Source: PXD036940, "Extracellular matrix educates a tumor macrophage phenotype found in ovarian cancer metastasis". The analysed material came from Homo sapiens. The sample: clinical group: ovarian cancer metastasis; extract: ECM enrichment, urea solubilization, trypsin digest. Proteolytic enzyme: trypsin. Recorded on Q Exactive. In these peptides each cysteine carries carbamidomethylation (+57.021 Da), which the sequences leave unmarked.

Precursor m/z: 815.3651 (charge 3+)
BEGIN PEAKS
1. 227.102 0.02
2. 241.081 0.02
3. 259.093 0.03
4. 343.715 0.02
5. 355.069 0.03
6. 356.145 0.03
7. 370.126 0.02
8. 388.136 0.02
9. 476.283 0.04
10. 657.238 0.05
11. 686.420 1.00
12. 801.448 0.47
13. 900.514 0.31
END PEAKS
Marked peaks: 227.102 internal PE; 241.081 internal EE-H2O; 259.093 internal EE; 343.715 y6 2+; 356.145 internal PEE; 370.126 internal EEE-H2O; 388.136 internal EEE; 476.283 y4; 657.238 b6; 686.420 y6; 801.448 y7; 900.514 y8
Rank 1: GDPEEEEEEEEELVDPLTTVR, 90%
Mass error: -1.1 ppm | Bonds covered: 5 of 20 | Specificity: one end was not made by the enzyme | Order taken from the database: G1-E6, E7-L13, P16-L17, T18-R21